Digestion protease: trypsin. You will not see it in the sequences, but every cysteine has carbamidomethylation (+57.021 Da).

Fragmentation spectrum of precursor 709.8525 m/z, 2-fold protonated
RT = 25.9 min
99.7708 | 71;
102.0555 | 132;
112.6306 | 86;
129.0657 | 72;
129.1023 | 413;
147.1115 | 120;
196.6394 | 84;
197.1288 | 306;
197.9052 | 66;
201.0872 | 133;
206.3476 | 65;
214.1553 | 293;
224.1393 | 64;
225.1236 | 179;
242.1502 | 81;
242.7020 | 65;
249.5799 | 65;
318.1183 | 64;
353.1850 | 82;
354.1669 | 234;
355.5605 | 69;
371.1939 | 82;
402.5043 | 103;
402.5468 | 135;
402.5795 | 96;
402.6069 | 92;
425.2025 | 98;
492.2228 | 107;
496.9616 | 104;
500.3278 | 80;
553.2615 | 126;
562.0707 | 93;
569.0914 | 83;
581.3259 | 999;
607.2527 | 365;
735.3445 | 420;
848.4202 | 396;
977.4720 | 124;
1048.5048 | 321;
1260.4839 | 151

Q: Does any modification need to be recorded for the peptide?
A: Negative.

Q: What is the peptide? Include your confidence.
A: QLEAELKDCNAK - 99%

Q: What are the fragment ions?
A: 102.0555 imm. E, 129.1023 y1-18, 147.1115 y1, 201.0872 int. EA, 214.1553 a2, 224.1393 b2-18, 225.1236 b2-17, 242.1502 b2, 353.1850 b3-18, 354.1669 b3-17, 371.1939 b3, 425.2025 b4-17, 492.2228 y4, 553.2615 b5-18, 607.2527 y5, 735.3445 y6, 848.4202 y7, 977.4720 y8, 1048.5048 y9

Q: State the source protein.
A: Paramyosin (A0A3Q0KEE5), residues 705 to 716.

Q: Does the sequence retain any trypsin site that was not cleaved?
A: Yes, 1; the enzyme did not cut after K7.

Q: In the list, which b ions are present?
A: b2 and b3.

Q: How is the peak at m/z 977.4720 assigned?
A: That's y8 at m/z 977.4720, in other words the last 8 residues (ELKDCNAK), charge 1+.